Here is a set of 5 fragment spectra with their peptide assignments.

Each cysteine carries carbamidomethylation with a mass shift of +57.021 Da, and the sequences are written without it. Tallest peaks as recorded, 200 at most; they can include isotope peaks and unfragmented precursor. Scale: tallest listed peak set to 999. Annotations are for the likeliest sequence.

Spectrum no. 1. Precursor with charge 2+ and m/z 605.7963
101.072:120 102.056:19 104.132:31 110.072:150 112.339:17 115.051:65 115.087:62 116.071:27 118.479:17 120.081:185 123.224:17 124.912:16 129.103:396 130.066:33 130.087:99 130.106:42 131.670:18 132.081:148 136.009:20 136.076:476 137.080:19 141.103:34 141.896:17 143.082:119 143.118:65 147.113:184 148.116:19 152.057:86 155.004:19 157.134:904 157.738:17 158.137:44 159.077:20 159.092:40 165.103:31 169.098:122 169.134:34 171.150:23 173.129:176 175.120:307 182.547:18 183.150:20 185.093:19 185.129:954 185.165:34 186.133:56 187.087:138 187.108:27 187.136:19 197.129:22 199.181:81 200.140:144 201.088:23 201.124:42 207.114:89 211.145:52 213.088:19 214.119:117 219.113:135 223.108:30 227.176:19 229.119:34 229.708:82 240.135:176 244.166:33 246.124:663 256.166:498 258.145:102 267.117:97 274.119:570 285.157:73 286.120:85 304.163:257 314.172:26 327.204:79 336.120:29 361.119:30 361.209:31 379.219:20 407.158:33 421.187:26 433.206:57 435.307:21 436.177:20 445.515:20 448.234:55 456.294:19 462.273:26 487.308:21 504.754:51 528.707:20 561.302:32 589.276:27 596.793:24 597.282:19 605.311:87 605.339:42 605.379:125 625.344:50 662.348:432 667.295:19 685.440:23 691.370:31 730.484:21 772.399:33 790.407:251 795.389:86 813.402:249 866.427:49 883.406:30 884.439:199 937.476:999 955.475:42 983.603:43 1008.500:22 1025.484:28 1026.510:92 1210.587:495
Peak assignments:
  101.072 immonium Q
  102.056 immonium E
  120.081 immonium F
  159.092 immonium W
  175.120 y1
  246.124 a2
  274.119 b2
  304.163 y2
  421.187 b3
  433.206 y3
  561.302 y4
  596.793 parent-H2O++
  597.282 parent-NH3++
  662.348 y5
  772.399 y6-H2O
  790.407 y6
  937.476 y7
  1210.587 parent
Top candidate: SWFQTKEER (confident)
Molecular formula: C54H79N15O17
Precursor error: +0.2 ppm
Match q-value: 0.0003

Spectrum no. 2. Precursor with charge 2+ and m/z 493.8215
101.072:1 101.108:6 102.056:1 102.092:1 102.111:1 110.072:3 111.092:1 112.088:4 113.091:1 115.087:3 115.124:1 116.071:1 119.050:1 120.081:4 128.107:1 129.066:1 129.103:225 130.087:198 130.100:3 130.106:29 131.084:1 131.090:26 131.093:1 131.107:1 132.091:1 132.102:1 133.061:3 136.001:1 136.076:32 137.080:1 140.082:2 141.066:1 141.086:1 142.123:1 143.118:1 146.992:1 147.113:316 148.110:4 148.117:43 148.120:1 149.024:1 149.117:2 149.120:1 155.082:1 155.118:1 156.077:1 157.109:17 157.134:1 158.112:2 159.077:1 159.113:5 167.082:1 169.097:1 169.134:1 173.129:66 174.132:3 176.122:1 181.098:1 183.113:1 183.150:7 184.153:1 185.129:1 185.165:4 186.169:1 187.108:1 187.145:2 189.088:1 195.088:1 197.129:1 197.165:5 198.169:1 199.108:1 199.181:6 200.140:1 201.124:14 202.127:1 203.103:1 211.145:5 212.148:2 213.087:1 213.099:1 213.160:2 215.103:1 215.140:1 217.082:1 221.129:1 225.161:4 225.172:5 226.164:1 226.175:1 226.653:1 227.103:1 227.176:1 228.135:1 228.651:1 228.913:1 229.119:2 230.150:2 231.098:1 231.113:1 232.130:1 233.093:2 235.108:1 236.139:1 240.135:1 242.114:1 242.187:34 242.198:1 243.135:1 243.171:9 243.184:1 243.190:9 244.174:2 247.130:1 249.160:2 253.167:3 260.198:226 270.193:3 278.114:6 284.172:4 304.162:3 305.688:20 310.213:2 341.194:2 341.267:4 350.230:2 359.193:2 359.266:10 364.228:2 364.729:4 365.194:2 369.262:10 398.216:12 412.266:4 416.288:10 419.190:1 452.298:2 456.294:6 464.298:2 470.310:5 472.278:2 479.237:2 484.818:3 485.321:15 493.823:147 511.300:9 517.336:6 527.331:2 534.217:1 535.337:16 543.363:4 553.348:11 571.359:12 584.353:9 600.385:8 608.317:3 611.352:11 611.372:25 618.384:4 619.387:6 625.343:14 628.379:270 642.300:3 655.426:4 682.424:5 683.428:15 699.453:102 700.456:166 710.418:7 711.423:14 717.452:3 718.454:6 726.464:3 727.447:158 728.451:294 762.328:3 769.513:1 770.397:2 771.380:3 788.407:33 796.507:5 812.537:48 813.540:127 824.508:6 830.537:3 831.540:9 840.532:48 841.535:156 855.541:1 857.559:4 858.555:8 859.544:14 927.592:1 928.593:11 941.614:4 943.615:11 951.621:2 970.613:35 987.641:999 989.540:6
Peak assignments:
  101.108 immonium K
  102.111 immonium K iso1
  112.088 immonium R-NH3
  113.091 immonium R-NH3 iso1
  129.103 y1-H2O
  130.087 y1-NH3
  130.106 y1-H2O iso1
  147.113 y1
  148.117 y1 iso1
  226.653 b4-H2O++
  242.187 y2-H2O
  242.198 a2
  243.171 y2-NH3
  244.174 y2-NH3 iso1
  253.167 b2-NH3
  260.198 y2
  270.193 b2
  305.688 b6-H2O++
  341.267 a3
  359.193 int. VTTG
  359.266 y3
  364.228 b7++
  369.262 b3
  416.288 y4
  452.298 b4-H2O
  470.310 b4
  484.818 parent-H2O++
  493.823 parent++
  517.336 y5
  543.363 a5
  553.348 b5-H2O
  571.359 b5
  600.385 a6
  611.352 b6-NH3
  618.384 y6
  628.379 b6
  699.453 a7
  710.418 b7-NH3
  717.452 y7
  727.447 b7
  812.537 a8
  830.537 y8
  840.532 b8
Top candidate: RLVTTGVLK (confident)
Molecular formula: C44H83N13O12
Precursor error: +0.0 ppm
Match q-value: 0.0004

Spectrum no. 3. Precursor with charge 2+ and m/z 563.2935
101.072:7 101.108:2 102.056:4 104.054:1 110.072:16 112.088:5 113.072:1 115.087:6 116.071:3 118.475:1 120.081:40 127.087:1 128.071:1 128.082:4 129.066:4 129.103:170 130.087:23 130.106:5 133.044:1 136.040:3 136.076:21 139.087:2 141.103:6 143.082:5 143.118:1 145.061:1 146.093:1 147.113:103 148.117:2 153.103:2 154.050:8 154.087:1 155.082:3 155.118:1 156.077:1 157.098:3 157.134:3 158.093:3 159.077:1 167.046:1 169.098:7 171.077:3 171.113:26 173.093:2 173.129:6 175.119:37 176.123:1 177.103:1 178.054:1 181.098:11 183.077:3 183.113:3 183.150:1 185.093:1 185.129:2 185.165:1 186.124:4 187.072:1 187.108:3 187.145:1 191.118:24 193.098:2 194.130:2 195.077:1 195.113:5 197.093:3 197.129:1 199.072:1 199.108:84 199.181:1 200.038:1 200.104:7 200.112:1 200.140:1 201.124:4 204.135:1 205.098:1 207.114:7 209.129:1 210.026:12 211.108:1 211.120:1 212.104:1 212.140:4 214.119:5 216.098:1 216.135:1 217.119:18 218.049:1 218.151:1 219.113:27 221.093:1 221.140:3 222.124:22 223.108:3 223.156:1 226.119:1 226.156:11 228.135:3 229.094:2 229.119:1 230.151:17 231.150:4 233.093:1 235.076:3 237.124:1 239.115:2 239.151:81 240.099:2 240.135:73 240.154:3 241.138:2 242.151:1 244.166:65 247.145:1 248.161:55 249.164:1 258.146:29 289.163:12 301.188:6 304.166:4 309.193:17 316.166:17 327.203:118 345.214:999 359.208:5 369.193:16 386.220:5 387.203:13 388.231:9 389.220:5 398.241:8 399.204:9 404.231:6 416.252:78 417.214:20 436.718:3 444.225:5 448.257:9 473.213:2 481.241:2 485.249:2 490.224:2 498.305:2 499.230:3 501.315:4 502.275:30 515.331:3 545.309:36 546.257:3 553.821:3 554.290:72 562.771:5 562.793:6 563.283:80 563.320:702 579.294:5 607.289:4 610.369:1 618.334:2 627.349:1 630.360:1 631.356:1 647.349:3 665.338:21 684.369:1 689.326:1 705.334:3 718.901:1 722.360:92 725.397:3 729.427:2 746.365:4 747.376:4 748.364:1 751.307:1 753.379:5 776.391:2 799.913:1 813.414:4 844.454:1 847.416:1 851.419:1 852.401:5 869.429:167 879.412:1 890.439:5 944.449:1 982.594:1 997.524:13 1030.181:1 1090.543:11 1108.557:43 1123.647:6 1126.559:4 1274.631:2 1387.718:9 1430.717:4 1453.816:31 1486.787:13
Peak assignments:
  101.072 a1
  101.108 immonium K
  112.088 immonium R-NH3
  120.081 immonium F
  136.076 immonium Y
  158.093 y1-NH3
  175.119 y1
  176.123 y1 iso1
  222.124 b4-H2O++
  239.151 b2-H2O
  240.135 b2-NH3
  240.154 b2-H2O iso1
  241.138 b2-NH3 iso1
  289.163 y2
  386.220 b3-H2O
  387.203 b3-NH3
  388.231 y3
  404.231 b3
  444.225 b4-NH3
  485.249 y4-NH3
  502.275 y4
  554.290 parent-H2O++
  607.289 b5-NH3
  665.338 y5
  705.334 y6-NH3
  722.360 y6
  852.401 y7-NH3
  869.429 y7
  997.524 y8
Top candidate: QKFGYNVNR (confident)
Molecular formula: C50H76N16O14
Precursor error: -0.2 ppm
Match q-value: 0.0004

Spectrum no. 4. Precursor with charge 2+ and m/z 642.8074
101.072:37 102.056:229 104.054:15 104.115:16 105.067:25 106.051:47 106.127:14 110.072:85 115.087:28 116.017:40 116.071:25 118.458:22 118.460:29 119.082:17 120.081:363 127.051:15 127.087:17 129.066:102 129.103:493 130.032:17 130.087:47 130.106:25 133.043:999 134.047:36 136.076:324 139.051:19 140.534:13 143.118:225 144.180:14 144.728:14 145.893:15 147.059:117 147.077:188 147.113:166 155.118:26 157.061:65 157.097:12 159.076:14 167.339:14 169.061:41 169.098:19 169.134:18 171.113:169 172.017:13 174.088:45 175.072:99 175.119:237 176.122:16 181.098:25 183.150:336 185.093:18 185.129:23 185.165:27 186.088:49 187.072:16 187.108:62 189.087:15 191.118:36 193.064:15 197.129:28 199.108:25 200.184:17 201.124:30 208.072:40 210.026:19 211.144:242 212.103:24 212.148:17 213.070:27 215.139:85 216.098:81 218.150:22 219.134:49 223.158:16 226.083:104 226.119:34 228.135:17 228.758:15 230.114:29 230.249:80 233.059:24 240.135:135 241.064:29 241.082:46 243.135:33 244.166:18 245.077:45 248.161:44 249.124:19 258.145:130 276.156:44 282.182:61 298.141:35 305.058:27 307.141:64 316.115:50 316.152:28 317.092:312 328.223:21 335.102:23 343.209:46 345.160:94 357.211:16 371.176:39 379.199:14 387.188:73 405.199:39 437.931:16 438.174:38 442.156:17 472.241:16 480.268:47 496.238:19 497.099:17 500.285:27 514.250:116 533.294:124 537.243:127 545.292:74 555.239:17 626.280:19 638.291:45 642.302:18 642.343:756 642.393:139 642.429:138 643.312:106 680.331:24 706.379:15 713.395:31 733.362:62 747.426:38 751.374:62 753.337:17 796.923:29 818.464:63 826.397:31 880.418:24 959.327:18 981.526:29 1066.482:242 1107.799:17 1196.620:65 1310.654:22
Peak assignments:
  102.056 immonium E
  106.051 y1
  110.072 immonium H
  201.124 y2-H2O
  219.134 y2
  258.145 y3-H2O
  276.156 y3
  387.188 y4-H2O
  405.199 y4
  438.174 b4
  537.243 b5
  638.291 b6
  733.362 b7-H2O
  751.374 b7
  880.418 b8
  1066.482 b10
Top candidate: GNEHVTIEEGLS (fairly confident)
Molecular formula: C53H85N15O22
Precursor error: +0.7 ppm
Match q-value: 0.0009

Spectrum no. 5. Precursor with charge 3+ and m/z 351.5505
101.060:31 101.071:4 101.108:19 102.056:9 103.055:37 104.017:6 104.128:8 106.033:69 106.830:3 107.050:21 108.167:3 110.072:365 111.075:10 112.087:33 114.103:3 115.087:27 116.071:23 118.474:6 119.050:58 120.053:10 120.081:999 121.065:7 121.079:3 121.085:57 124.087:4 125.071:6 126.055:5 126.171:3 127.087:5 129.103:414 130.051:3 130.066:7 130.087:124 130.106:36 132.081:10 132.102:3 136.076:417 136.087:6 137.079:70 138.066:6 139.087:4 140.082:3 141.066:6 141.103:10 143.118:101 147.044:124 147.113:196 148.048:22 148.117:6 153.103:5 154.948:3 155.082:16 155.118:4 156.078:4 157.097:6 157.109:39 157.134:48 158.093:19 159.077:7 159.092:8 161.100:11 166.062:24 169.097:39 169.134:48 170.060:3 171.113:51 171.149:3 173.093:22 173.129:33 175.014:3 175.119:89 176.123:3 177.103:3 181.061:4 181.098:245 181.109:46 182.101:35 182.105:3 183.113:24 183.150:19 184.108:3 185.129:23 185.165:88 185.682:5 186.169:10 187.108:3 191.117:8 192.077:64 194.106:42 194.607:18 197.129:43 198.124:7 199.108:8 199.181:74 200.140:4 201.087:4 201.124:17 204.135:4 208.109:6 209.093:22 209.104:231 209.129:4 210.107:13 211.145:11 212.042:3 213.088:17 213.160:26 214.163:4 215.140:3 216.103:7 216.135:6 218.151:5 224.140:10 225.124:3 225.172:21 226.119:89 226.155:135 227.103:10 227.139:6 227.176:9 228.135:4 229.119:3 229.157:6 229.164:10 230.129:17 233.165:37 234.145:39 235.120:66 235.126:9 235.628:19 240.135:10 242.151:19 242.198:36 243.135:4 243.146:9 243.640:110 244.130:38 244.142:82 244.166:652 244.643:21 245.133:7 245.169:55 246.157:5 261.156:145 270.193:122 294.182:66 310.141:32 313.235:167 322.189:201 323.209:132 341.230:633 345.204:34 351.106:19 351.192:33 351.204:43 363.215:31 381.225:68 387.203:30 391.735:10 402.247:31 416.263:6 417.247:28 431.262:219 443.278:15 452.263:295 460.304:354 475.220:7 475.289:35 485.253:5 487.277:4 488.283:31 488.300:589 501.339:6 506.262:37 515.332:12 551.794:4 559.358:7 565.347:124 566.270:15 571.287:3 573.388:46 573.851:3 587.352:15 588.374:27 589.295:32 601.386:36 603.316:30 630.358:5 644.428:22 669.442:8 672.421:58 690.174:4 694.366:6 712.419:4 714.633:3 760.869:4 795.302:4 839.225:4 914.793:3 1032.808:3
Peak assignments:
  101.108 immonium K
  110.072 immonium H
  111.075 immonium H iso1
  112.087 immonium R-NH3
  120.081 immonium F
  121.085 immonium F iso1
  127.087 b2-NH3++
  129.103 y1-H2O
  130.087 y1-NH3
  147.113 y1
  148.117 y1 iso1
  157.134 int. LA-CO
  181.109 int. AH-CO
  185.129 int. LA
  191.117 y3++
  209.104 int. AH
  210.107 int. AH iso1
  226.155 y2-H2O
  227.139 y2-NH3
  235.120 int. HP
  242.198 a2
  244.166 y2
  245.169 y2 iso1
  270.193 b2
  313.235 a3
  322.189 int. IAH
  341.230 b3
  363.215 y3-H2O
  381.225 y3
  452.263 y4
  460.304 a4
  488.300 b4
  565.347 y5
  573.388 a5
  601.386 b5
  644.428 a6
  672.421 b6
  712.419 y6
Top candidate: RLAFIAHPK (confident)
Molecular formula: C50H81N15O10
Precursor error: +0.6 ppm
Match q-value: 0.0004

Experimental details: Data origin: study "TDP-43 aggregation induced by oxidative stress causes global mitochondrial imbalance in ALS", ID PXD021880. Organism: Mus musculus. The digestion used trypsin. MS used: Q Exactive HF. Fragments with a clear isotope pattern were recalculated as singly charged ions.